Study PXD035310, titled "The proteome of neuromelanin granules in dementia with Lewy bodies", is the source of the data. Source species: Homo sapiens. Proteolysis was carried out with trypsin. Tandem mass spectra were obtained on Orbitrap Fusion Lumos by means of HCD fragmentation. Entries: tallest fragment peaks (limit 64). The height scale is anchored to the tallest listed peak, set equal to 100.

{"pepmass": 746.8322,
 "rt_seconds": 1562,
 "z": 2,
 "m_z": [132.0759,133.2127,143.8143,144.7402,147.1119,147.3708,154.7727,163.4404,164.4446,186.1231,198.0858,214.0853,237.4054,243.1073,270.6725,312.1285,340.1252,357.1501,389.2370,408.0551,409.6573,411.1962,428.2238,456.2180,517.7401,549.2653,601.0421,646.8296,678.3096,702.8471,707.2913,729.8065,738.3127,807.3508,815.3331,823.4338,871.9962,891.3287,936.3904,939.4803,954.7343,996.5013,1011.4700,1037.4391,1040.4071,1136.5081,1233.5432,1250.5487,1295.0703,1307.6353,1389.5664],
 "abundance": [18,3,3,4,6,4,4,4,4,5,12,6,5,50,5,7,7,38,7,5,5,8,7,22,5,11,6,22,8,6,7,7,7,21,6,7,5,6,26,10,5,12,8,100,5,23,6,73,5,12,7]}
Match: [Carbamidomethyl]-GQNVTEEEC[Carbamidomethyl]LEK
Certainty: likely
Could also be: none
Neutral mass: 1491.650 Da
Annotation: 147.1119 y1+ | 243.1073 b2+ | 340.1252 b3-NH3+ | 357.1501 b3+ | 389.2370 y3+ | 428.2238 a4+ | 456.2180 b4+ | 549.2653 y4+ | 678.3096 y5+ | 738.3127 precursor-NH3++ | 807.3508 y6+ | 936.3904 y7+ | 1037.4391 y8+ | 1136.5081 y9+ | 1250.5487 y10+